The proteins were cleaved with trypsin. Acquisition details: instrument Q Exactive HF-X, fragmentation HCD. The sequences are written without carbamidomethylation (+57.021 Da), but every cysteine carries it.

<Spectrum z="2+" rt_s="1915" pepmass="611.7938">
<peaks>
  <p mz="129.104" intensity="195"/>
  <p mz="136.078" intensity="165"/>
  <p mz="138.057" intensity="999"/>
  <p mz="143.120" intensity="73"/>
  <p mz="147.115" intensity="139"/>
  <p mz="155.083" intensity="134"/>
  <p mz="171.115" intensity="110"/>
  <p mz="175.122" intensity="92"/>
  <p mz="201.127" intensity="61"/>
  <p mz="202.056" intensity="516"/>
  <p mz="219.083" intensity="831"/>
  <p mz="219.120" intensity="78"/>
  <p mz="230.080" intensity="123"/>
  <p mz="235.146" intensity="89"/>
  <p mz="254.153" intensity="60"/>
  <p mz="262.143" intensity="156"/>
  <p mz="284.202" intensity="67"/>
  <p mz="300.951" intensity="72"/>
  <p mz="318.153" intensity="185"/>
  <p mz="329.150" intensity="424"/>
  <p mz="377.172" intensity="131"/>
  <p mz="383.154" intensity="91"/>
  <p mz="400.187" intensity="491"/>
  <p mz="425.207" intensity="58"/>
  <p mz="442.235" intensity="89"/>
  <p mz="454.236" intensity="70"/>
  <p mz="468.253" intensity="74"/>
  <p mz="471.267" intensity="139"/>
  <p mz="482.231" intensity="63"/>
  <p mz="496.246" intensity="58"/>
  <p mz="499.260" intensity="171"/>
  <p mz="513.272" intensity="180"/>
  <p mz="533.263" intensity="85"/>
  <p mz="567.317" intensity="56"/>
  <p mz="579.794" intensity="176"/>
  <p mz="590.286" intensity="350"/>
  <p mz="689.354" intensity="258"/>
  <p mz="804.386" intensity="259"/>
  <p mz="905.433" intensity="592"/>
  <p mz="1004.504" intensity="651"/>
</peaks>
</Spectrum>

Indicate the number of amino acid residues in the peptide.
Number of residues: 12.

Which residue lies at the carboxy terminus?
Lysine [K].

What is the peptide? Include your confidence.
#1 AM(+15.99)VTDVGGVDDK	very high

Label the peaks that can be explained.
y1 at 147.12; y2 at 262.14; y3 at 377.17; y5 at 533.26; y6 at 590.29; y7 at 689.35; y8 at 804.39; y9 at 905.43; y10 at 1004.50; b2 at 219.08; b3 at 318.15; y1-H2O at 129.10; b2-CH4SO at 155.08; b3-CH4SO at 254.15; parent-CH4SO²⁺ at 579.79; internal VT at 201.13; internal DVGG at 329.15

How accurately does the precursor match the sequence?
By calculation the m/z is 611.7846, which means an error of +15.0 ppm.